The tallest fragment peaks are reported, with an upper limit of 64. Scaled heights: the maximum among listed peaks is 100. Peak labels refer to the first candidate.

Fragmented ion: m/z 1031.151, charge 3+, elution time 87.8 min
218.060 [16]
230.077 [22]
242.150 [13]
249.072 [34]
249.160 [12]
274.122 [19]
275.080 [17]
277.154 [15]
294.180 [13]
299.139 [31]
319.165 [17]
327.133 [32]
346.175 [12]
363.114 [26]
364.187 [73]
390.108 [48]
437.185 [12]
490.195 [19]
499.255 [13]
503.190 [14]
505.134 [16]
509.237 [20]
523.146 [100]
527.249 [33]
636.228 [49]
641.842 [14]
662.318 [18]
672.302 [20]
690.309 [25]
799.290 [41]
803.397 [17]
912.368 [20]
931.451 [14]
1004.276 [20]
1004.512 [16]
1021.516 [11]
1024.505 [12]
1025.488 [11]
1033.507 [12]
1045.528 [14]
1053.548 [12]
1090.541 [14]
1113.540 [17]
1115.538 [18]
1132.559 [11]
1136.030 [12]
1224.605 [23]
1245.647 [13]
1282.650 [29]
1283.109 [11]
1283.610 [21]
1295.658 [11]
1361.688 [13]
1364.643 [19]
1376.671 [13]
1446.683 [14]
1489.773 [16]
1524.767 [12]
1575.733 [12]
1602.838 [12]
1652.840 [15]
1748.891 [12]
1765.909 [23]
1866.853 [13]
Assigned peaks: y(2) (249.072) | y(4) (363.114) | y(5) (523.146) | y(6) (636.228) | y(7) (799.290) | y(8) (912.368) | b(3) (364.187) | b(4) (527.249) | b(5) (690.309) | b(6) (803.397) | b(7) (931.451) | b(13) (1575.733) | b(15) (1866.853) | y(5)-H2O (505.134) | b(3)-H2O (346.175) | b(4)-H2O (509.237) | b(5)-H2O (672.302) | a(4) (499.255) | a(5) (662.318) | internal C(cam)G (218.060) | internal GGD (230.077) | internal IQ (242.150) | internal LY-CO (249.160) | internal LC(cam) (274.122) | internal C(cam)GG (275.080) | internal LY (277.154) | internal YY-CO (299.139) | internal YY (327.133) | internal C(cam)GGD (390.108) | internal YLC(cam) (437.185) | internal YYY (490.195)
First choice: SLYYYIQQDTKGDYQKALLYLC(cam)GGDD at M+1
ID confidence: 90%
Chemical formula: C139H204N32O46S
Intensity explained: 62%
Backbone bonds with an ion: 13 of 25

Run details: Origin (species): Homo sapiens. Sample conditions: material: lung tissue; clinical group: lung adenocarcinoma tumor; method: nanoLC-MS/MS, Q Exactive Plus, data-dependent, label-free. Fragment ions were generated by HCD.